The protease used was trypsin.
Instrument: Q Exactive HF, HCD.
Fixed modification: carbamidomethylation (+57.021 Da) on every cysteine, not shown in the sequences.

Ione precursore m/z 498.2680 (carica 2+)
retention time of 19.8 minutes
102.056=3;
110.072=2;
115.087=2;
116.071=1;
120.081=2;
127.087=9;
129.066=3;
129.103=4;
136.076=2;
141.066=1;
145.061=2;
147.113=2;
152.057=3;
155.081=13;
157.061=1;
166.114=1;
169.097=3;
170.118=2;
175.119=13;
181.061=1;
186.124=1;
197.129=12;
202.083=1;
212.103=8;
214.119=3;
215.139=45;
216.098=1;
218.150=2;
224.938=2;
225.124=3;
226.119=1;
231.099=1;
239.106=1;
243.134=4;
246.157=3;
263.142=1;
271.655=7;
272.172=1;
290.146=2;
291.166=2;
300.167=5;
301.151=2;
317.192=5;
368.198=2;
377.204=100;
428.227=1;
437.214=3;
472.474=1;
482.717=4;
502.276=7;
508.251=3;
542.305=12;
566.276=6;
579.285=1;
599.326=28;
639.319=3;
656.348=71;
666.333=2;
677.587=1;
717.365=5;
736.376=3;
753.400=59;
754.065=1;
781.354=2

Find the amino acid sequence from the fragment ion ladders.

Precursor neutral mass is 994.521 Da (m/z 498.2680, charge state 2+).

The y ladder begins at 19.018 (water plus a proton) and is read from the C-terminus:
y1 175.119: +156.101 = R
y2 246.157: +71.038 = A
y3 317.192: +71.035 = A
y5 542.305: +225.113 = a gap consistent with P + Q
y6 599.326: +57.021 = G
y7 656.348: +57.022 = G
y8 753.400: +97.052 = P
Last y ion to MH+: 242.13 = a gap consistent with E + L/I, or K + N

Result: [242.13 Da]PGG[225.113 Da]AAR, incomplete where a mass is shown.

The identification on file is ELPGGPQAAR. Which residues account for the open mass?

The gap of 242.13 is EL, calculated 242.127.
The gap of 225.113 is PQ, calculated 225.111.
The whole peptide comes to 994.520 Da, against 994.521 measured.

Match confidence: confident, 99%
Peak annotations:
* 377.204 = y8²⁺
* 656.348 = y7
* 753.400 = y8
* 215.139 = a2
* 599.326 = y6
* 155.081 = int(PG)
* 175.119 = y1
* 542.305 = y5
* 127.087 = int(PG-CO)
* 212.103 = int(PGG)
* 271.655 = y5²⁺
* 317.192 = y3
* 300.167 = y6²⁺
* 243.134 = b2
* 102.056 = a1
* 225.124 = b2-H2O
* 246.157 = y2
* 508.251 = int(PGGPQA)
* 736.376 = y8-NH3
* 639.319 = y7-NH3
* 437.214 = int(PGGPQ)
* 226.119 = int(PQ)
* 263.142 = y5-NH3²⁺
* 428.227 = y4-NH3